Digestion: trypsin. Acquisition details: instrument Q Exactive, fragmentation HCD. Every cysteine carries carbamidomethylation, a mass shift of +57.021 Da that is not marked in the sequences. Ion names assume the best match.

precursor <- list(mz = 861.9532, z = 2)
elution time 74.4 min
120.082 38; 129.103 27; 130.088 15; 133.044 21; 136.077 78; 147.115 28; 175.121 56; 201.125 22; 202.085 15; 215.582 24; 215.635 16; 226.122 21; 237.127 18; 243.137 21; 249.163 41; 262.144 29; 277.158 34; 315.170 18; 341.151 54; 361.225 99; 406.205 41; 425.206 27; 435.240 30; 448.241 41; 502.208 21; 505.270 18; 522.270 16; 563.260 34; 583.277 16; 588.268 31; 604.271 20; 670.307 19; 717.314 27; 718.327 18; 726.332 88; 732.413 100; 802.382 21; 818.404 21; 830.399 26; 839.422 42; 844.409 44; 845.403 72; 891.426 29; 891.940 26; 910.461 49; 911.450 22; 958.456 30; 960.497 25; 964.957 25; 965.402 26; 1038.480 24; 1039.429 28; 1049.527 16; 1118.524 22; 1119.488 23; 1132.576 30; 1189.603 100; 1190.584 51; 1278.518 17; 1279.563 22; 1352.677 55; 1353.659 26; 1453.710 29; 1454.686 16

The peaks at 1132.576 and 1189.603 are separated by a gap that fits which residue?
Subtraction gives 57.027, which matches the residue mass of glycine (G) (57.021).

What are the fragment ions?
175.121 is y1; 435.240 is y3; 522.270 is y4; 732.413 is y6; 1132.576 is y10; 1189.603 is y11; 1453.710 is y13; 136.077 is imm Y

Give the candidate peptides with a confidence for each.
IGVTYGGDDIPLSPYR, very strong

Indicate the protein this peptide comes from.
Filamin-B (FLNB, O75369), residues 1590 to 1605.